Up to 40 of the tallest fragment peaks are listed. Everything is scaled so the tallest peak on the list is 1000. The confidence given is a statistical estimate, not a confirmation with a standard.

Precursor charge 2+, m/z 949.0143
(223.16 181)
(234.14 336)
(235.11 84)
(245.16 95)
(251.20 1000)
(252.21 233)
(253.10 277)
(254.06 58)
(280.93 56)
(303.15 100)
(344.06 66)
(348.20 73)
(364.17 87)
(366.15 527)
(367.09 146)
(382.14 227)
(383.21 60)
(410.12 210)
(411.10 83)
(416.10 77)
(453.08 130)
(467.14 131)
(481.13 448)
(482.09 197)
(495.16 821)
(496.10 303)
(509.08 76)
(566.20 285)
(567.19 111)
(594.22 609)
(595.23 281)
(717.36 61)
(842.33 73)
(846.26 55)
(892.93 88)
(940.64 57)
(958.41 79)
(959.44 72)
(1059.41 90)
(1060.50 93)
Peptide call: IHDEVPFTLQTTVLGAR
P(correct): 0.99
Close rivals: nothing close
PTMs: none | Elemental formula: C85H137N23O26 | Precursor error: +1.9 ppm | Explained intensity: 59% | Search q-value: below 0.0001 | Precursor neutral mass: 1896.014 Da
Fragment annotation: b2 at 251.20; b4 at 495.16; b5 at 594.22; b3 at 366.15; b4 isotope at 496.10; a5 at 566.20; b5 isotope at 595.23; a2 at 223.16; b3 isotope at 367.09; a4 at 467.14; y3 at 303.15; y16++ at 892.93; y9 at 958.41; y4 at 416.10; b3-H2O at 348.20; y7 at 717.36

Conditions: The sample comes from Bacillus subtilis subsp. subtilis NCIB 3610 = ATCC 6051 = DSM 10. Sample conditions: strain: NCIB 3610; material: pellicle biofilm cells; time: 28 h. Proteolytic enzyme: trypsin. Tandem mass spectra were obtained by HCD. Fragments were measured at unit resolution, so match them within 0.5 m/z.